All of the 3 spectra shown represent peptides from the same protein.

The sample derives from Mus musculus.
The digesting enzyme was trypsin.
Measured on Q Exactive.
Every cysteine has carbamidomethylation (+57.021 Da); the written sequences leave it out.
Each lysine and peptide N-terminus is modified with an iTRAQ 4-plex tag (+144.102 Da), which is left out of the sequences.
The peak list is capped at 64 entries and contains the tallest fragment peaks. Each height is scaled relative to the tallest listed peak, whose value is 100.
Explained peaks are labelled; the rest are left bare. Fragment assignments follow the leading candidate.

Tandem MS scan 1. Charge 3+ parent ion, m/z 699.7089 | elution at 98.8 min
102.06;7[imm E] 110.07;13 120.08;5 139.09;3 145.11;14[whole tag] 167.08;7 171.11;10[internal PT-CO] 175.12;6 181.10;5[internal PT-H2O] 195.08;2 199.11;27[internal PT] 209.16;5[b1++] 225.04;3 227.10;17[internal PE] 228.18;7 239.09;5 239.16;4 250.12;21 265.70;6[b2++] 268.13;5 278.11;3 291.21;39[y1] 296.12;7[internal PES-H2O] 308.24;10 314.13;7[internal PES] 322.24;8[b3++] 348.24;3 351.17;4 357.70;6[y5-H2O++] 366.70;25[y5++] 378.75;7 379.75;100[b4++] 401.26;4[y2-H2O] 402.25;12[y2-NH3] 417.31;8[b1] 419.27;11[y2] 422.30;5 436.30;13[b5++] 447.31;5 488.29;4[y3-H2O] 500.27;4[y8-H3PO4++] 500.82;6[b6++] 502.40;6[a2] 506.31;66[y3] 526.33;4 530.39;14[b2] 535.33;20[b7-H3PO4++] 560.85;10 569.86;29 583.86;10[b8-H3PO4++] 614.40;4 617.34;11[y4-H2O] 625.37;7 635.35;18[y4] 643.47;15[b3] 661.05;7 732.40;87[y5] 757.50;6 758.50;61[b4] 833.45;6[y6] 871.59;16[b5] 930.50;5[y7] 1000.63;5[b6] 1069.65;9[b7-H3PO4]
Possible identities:
- KLIDLES[Phospho]PTPESQK - 0.99

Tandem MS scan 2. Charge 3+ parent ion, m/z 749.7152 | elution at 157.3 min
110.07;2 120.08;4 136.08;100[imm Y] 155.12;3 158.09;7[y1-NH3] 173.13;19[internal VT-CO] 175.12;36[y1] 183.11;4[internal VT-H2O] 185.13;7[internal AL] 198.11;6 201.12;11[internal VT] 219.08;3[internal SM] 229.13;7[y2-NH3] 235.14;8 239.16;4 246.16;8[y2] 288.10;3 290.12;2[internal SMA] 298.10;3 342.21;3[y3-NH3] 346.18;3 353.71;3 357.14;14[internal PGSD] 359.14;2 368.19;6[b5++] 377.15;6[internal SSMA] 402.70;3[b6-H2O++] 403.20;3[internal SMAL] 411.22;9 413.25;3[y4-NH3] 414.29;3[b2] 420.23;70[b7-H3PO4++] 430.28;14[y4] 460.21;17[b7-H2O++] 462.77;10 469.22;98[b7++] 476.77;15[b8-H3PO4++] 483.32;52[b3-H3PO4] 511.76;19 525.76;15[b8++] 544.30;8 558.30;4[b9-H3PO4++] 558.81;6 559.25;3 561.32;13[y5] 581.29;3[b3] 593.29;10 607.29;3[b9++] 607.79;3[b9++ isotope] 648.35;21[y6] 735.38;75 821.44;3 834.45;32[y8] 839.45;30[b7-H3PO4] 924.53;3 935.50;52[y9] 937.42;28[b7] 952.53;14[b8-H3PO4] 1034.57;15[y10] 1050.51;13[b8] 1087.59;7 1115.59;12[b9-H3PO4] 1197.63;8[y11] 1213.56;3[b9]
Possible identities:
- RLS[Phospho]PGSDIYVTVSSMALAR - 0.98

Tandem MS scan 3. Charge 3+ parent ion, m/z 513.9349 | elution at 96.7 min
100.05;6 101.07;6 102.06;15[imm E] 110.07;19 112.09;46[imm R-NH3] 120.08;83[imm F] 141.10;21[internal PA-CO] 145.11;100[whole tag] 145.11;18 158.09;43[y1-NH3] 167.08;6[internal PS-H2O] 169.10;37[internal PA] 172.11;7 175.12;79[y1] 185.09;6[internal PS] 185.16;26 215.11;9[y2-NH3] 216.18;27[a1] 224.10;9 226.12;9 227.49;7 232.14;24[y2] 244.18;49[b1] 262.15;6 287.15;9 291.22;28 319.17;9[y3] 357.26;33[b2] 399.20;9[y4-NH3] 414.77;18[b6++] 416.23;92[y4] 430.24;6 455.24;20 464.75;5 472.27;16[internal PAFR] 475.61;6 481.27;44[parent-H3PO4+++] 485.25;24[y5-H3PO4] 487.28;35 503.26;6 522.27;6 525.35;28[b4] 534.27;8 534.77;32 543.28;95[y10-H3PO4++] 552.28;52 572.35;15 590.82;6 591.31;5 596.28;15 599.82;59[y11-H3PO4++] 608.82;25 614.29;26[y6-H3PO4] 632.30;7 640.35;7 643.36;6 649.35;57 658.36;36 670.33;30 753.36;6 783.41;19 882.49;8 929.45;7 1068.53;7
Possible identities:
- VLPAFRES[Phospho]PSGR - 0.99

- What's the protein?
  Signal-induced proliferation-associated 1-like protein 1 (Sipa1l1, Q8C0T5).